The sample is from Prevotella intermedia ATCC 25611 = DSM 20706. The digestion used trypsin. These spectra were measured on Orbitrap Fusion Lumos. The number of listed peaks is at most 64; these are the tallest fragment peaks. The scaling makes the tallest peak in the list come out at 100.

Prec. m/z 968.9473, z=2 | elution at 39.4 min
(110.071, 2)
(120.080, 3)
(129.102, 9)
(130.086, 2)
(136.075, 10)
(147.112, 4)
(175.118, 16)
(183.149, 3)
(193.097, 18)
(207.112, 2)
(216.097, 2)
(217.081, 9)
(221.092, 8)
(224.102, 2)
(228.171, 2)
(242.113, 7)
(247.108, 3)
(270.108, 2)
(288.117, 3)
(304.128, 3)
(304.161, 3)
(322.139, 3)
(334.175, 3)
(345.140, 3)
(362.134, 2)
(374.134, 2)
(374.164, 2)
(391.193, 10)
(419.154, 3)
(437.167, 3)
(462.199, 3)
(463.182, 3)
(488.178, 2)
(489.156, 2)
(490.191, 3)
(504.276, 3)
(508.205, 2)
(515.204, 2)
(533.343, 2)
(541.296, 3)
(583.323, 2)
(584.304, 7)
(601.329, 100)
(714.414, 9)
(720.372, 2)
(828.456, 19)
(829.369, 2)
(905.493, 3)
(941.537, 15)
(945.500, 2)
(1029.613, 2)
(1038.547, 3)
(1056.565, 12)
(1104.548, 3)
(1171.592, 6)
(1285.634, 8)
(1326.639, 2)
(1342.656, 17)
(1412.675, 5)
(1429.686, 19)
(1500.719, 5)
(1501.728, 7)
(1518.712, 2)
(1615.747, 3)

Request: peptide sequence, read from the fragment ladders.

Since the precursor at m/z 968.9473 has charge 2+, its neutral mass is 1935.880 Da.

y series, read from the C-terminus, beginning at water plus a proton (19.018):
y1 175.118: +156.100 = R
y2 304.161: +129.043 = E
y3 391.193: +87.032 = S
y4 504.276: +113.083 = L/I
y5 601.329: +97.053 = P
y6 714.414: +113.085 = L/I
y7 828.456: +114.042 = N
y8 941.537: +113.081 = L/I
y9 1056.565: +115.028 = D
y10 1171.592: +115.027 = D
y11 1285.634: +114.042 = N
y12 1342.656: +57.022 = G
y13 1429.686: +87.030 = S
y14 1500.719: +71.033 = A
y15 1615.747: +115.028 = D
Interval from the last y ion to the full peptide (MH+): 321.14 = a gap, left open

Stepping through the b ions from the N-terminus, beginning from a proton (1.007):
b2 221.092: +220.085 = possibly G + Y
b3 322.139: +101.047 = T
b4 437.167: +115.028 = D
b5 508.205: +71.038 = A

What the steps support is [220.085]TDASGNDDLNLPLSER; they leave the rest open. L = Leu or Ile.

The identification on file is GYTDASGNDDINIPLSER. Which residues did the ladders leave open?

220.085: GY, 220.085 by calculation
The whole peptide comes to 1935.881 Da, against 1935.880 measured.

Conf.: high, 99%
Peak labels: imm. Y = 136.075 | y_1 = 175.118 | a_2 = 193.097 | internal ASG = 216.097 | internal TD = 217.081 | b_2 = 221.092 | internal TDA-H2O = 270.108 | internal TDA = 288.117 | b_3-H2O = 304.128 | y_2 = 304.161 | b_3 = 322.139 | y_3-NH3 = 374.164 | y_3 = 391.193 | b_4-H2O = 419.154 | b_4 = 437.167 | b_5-H2O = 490.191 | y_4 = 504.276 | b_5 = 508.205 | y_5-H2O = 583.323 | y_5-NH3 = 584.304 | y_5 = 601.329 | y_6 = 714.414 | y_7 = 828.456 | y_8 = 941.537 | y_9-H2O = 1038.547 | y_9 = 1056.565 | y_10 = 1171.592 | y_11 = 1285.634 | y_12 = 1342.656 | y_13 = 1429.686 | y_14 = 1500.719 | y_14 iso1 = 1501.728 | y_15 = 1615.747